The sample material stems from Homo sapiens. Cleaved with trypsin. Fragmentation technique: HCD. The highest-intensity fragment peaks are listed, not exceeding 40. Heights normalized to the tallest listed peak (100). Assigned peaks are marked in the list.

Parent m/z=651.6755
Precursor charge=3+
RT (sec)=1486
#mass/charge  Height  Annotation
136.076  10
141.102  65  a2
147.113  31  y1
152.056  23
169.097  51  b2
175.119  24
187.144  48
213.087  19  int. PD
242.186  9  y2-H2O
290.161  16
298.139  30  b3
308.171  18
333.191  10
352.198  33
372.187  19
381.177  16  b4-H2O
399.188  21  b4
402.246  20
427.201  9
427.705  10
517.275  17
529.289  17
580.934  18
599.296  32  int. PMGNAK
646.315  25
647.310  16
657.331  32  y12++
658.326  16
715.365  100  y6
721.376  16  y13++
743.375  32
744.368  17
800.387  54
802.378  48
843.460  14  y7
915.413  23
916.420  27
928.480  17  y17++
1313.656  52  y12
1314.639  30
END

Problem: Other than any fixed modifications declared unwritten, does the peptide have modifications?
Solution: The answer is no.

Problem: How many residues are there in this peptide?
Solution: Number of residues: 18.

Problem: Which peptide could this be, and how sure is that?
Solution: PAETLKPMGNAKPDENLK - confident

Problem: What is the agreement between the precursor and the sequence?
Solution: The m/z should be 651.6752 in theory, so the error is +0.5 ppm.

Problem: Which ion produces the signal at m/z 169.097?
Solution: m/z 169.097 is b2: the first 2 residues (PA), charge 1+.

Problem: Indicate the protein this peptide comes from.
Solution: Myosin light chain kinase, smooth muscle (MYLK, Q15746), residues 1043 to 1060.